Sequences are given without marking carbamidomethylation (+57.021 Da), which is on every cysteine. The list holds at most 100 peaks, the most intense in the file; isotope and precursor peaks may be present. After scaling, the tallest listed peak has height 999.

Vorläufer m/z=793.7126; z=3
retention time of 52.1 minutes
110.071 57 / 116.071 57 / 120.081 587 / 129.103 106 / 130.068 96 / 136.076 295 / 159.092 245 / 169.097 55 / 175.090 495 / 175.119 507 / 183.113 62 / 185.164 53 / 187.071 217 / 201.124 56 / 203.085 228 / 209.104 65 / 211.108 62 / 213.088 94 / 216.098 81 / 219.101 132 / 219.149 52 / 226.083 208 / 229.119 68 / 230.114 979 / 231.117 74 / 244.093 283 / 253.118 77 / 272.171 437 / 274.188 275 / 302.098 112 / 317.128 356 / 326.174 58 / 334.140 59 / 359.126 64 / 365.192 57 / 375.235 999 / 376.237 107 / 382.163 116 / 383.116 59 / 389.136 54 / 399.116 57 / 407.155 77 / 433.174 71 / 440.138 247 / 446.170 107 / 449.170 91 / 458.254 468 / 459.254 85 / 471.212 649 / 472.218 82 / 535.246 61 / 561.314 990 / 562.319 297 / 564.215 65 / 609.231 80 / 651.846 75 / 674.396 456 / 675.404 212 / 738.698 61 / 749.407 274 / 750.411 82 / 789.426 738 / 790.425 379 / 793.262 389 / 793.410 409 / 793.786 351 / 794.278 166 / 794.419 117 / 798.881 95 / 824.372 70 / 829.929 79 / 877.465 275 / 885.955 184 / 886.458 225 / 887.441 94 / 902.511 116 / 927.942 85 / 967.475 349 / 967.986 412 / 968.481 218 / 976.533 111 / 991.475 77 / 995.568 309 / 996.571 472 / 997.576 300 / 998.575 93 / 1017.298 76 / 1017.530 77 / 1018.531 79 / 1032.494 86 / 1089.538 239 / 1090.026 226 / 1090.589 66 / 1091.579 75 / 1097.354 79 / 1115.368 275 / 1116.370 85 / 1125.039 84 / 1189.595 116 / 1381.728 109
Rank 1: MANEYNFQYELVQYKWPR - very strong
Chemical formula: C111H155N27O30S
Precursor error: +0.2 ppm
Intensity explained: 27%
Bonds covered: 11 of 17
Taxon: Homo sapiens
Measured neutral mass: 2378.116 Da
Peak labels:
120.08,imm. F
136.08,imm. Y
159.09,imm. W
175.09,a2
175.12,y1
203.09,b2
272.17,y2
317.13,b3
407.16,int NEY
446.17,b4
458.25,y3
459.25,y3 isotope
609.23,b5
749.41,y5
750.41,y5 isotope
877.47,y6
885.96,y13(2+)
886.46,y13(2+) isotope
967.48,y14(2+)
976.53,y7
1381.73,y10

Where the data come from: The analysed material came from Homo sapiens. Fragment ions were generated by HCD.